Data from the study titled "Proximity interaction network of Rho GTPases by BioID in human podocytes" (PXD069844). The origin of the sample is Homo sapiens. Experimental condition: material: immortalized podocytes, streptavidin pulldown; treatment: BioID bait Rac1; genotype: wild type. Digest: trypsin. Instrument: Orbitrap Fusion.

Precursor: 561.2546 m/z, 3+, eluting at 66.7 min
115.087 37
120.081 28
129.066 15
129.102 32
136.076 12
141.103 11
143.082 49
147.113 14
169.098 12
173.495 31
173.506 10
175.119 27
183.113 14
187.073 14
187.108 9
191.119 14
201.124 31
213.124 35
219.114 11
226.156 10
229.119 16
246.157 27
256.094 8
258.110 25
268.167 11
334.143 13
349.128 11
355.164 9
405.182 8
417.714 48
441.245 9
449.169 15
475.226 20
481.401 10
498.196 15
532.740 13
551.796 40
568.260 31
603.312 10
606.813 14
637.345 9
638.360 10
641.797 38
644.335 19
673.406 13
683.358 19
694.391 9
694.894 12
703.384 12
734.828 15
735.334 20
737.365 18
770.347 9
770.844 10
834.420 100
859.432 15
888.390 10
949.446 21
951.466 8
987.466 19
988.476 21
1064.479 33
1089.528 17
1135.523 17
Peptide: AAAGEFADDPC[+58.0055]SSVKR, firm, 99%
PTMs: carboxymethylation on C11
Precursor error: +0.4 ppm
Matched intensity: 54%
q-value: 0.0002
Source protein: Catenin alpha-1 (CTNNA1, P35221)
Residues: 106-121
Taxon: Homo sapiens
Neutral mass: 1680.742 Da
Annotated peaks: [(115.087, "a2"), (120.081, "Imm-F"), (129.066, "int AG"), (143.082, "b2"), (169.098, "int SV-H2O"), (175.119, "y1"), (187.073, "int GE"), (187.108, "int SV"), (191.119, "int FA-CO"), (219.114, "int FA"), (258.110, "int AGE"), (334.143, "int GEF"), (405.182, "int AGEF"), (417.714, "y7++"), (449.169, "int FADD"), (475.226, "y8++"), (532.740, "y9++"), (568.260, "y10++"), (641.797, "y11++"), (734.828, "y13++"), (735.334, "y13++ isotope"), (737.365, "y6"), (770.347, "y14++"), (770.844, "y14++ isotope"), (834.420, "y7"), (949.446, "y8"), (1064.479, "y9"), (1135.523, "y10")]